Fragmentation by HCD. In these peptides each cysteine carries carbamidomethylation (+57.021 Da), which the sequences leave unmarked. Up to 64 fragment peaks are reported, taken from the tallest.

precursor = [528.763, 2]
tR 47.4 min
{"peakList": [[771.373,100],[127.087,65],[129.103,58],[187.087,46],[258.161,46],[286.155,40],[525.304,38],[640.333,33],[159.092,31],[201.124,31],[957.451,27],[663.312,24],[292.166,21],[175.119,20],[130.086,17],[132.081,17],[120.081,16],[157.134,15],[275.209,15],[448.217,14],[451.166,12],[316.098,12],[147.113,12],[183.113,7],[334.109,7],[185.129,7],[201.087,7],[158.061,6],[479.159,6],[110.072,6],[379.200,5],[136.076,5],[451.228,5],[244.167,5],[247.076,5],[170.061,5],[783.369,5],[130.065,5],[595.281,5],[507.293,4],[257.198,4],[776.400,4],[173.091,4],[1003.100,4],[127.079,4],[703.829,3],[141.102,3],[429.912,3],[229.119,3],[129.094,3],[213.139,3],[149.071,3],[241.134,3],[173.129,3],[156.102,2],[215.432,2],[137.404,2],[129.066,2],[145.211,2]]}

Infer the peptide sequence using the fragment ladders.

The precursor m/z of 528.763 at charge 2+ translates to a neutral mass of 1055.511 Da.

The y series is read from the C-terminus and starts from water plus a proton (19.018):
y1 147.113: +128.095 = K
y2 275.209: +128.096 = K
y4 525.304: +250.095 = a gap (could be S + Y, in either order)
y5 640.333: +115.029 = D
y6 771.373: +131.040 = M
y7 957.451: +186.078 = W
End of the y ladder to MH+: 99.07 = V

From these steps alone: VWMD(250.095 Da)KK.

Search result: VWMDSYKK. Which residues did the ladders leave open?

250.095 = SY (calculated 250.095)
Calculated mass 1055.511 Da; observed 1055.511 Da.

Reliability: 99%
Fragment assignments:
- 147.11: y_1
- 275.21: y_2
- 525.30: y_4
- 640.33: y_5
- 771.37: y_6
- 957.45: y_7
- 286.16: b_2
- 129.10: y_1-H2O
- 130.09: y_1-NH3
- 257.20: y_2-H2O
- 507.29: y_4-H2O
- 258.16: a_2
- 247.08: MD internal
- 292.17: YK internal
- 316.10: MDS-H2O internal
- 334.11: MDS internal
- 379.20: SYK internal
- 136.08: Y immonium
- 159.09: W immonium